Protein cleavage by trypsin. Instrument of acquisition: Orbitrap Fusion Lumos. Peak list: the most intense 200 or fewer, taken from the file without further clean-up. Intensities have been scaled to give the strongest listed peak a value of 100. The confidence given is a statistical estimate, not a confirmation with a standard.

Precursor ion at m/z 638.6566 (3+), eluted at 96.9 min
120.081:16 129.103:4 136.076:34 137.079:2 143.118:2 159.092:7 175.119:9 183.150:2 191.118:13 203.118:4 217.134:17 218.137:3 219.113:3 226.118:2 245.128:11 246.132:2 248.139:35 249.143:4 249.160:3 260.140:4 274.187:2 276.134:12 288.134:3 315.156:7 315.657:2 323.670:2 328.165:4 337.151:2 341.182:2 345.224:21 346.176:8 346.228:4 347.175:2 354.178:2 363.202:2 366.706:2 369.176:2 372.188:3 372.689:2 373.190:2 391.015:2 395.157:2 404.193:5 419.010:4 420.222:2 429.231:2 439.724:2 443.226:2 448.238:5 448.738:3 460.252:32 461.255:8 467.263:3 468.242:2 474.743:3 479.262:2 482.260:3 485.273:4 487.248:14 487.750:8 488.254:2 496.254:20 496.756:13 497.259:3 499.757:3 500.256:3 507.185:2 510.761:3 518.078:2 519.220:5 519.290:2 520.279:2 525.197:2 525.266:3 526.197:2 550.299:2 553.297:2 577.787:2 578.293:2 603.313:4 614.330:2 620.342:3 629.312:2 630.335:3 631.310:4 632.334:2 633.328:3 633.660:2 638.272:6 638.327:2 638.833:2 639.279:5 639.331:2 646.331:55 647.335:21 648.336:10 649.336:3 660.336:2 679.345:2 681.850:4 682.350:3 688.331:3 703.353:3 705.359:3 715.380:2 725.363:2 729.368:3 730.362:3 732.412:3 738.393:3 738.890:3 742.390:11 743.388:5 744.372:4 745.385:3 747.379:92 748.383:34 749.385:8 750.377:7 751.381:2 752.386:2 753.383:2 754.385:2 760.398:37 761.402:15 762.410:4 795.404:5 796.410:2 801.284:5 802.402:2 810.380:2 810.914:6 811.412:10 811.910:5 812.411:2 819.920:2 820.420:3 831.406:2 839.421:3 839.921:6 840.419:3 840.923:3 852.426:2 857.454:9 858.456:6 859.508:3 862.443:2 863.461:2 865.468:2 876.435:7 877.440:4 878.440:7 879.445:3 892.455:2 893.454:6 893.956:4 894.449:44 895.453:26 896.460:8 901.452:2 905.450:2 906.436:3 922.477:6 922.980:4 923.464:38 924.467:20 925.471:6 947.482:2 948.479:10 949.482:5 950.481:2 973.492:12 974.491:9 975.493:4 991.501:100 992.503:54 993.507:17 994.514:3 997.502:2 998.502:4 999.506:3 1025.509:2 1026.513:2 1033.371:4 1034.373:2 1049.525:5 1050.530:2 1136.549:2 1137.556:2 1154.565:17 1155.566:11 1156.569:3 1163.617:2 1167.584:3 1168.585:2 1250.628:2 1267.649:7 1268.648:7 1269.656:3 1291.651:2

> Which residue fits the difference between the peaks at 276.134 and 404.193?
That is a gap of 128.059, so it matches glutamine (Q) (residue mass 128.059).

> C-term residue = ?
It is arginine (R).

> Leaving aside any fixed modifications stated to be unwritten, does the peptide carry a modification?
Yes, the peptide is modified: carbamidomethylation on the N-terminus.

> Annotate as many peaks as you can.
175.119 [y1]; 274.187 [y2]; 345.224 [y3]; 460.252 [y4]; 646.331 [y5]; 323.670 [y5++]; 747.379 [y6]; 894.449 [y7]; 991.501 [y8]; 496.254 [y8++]; 1154.565 [y9]; 577.787 [y9++]; 1267.649 [y10]; 819.920 [y13++]; 893.454 [y14++]; 276.134 [b2]; 404.193 [b3]; 519.220 [b4]; 760.398 [b6]; 923.464 [b7]; 510.761 [b8++]; 1167.584 [b9]; 443.226 [y4-NH3]; 729.368 [y6-H2O]; 876.435 [y7-H2O]; 973.492 [y8-H2O]; 487.248 [y8-H2O++]; 1136.549 [y9-H2O]; 810.914 [y13-H2O++]; 811.412 [y13-NH3++]; 315.156 [b5-H2O++]; 742.390 [b6-H2O]; 372.188 [b6-NH3++]; 905.450 [b7-H2O]; 906.436 [b7-NH3]; 1250.628 [b10-H2O]; 248.139 [a2]; 217.134 [internal PF-CO]; 245.128 [internal PF]; 260.140 [internal TW-CO]; 288.134 [internal TW]; 328.165 [internal PFT-H2O]; 346.176 [internal PFT]; 485.273 [internal QDKL]; 520.279 [internal DKLY]; 120.081 [imm F]; 136.076 [imm Y]; 159.092 [imm W]; 137.079 [imm Y M+1]; 218.137 [internal PF-CO M+1]; 246.132 [internal PF M+1]; 249.143 [a2 M+1]; 315.657 [b5-H2O++ M+1]; 346.228 [y3 M+1]; 372.689 [b6-NH3++ M+1]; 461.255 [y4 M+1]; 487.750 [y8-H2O++ M+1]; 488.254 [y8-H2O++ M+2]; 496.756 [y8++ M+1]; 497.259 [y8++ M+2]; 578.293 [y9++ M+1]; 647.335 [y5 M+1]; 648.336 [y5 M+2]; 649.336 [y5 M+3]; 743.388 [b6-H2O M+1]; 748.383 [y6 M+1]; 749.385 [y6 M+2]; 761.402 [b6 M+1]; 762.410 [b6 M+2]; 811.910 [y13-NH3++ M+1]; 812.411 [y13-NH3++ M+2]; 820.420 [y13++ M+1]; 877.440 [y7-H2O M+1]; 893.956 [y14++ M+1]; 895.453 [y7 M+1]; 896.460 [y7 M+2]; 924.467 [b7 M+1]; 925.471 [b7 M+2]; 974.491 [y8-H2O M+1]; 975.493 [y8-H2O M+2]; 992.503 [y8 M+1]; 993.507 [y8 M+2]; 994.514 [y8 M+3]; 1137.556 [y9-H2O M+1]; 1155.566 [y9 M+1]; 1156.569 [y9 M+2]; 1168.585 [b9 M+1]; 1268.648 [y10 M+1]; 1269.656 [y10 M+2]

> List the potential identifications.
(+57.02)-AFQDKLYPFTWDAVR (0.85) / other (0.15)

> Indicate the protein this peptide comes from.
Maltose/maltodextrin-binding periplasmic protein (malE, P0AEX9, Escherichia coli), residues 110 to 124.

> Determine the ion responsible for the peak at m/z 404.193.
The peak at m/z 404.193 comes from b3, that is, the first 3 residues (AFQ), charge 1+.

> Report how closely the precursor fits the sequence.
Against the calculated m/z of 638.6563, the error is +0.4 ppm.

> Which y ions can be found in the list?
y1, y2, y3, y4, y5, y6, y7, y8, y9, y10, y13 and y14.